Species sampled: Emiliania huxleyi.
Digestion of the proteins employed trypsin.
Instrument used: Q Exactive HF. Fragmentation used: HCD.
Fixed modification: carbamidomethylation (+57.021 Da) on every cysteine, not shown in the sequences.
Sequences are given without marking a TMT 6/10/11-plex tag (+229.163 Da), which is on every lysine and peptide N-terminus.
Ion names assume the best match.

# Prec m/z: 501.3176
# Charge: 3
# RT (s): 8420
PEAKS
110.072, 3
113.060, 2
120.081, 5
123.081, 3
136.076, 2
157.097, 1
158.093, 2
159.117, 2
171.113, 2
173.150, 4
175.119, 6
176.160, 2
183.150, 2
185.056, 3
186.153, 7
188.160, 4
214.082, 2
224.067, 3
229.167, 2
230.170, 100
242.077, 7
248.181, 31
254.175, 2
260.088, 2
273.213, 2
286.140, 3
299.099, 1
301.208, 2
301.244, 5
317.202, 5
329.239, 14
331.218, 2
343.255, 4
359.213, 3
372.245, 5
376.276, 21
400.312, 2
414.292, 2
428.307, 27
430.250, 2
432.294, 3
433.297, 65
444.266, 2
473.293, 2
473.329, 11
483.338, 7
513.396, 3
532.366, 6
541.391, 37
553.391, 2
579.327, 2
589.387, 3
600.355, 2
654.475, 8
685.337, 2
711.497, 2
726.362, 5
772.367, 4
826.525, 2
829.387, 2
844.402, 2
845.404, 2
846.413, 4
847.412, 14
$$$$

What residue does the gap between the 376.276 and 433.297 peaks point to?
The separation is 57.021, consistent with glycine (G) at residue mass 57.021.

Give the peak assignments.
376.276  y1 +K
433.297  y2 +G
532.366  y3 +V
589.387  y4 +G
329.239  b1 +V
428.307  b2 +V
541.391  b3 +I
654.475  b4 +I
711.497  b5 +G
826.525  b6 +D
301.244  a1
400.312  a2
513.396  a3
157.097  internal-GV
171.113  internal-IG
242.077  internal-GDS-H2O
260.088  internal-GDS
286.140  internal-IGD
230.170  whole tag

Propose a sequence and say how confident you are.
VVIIGDSGVGK (prob. 98%)

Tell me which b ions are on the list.
b1, b2, b3, b4, b5 and b6.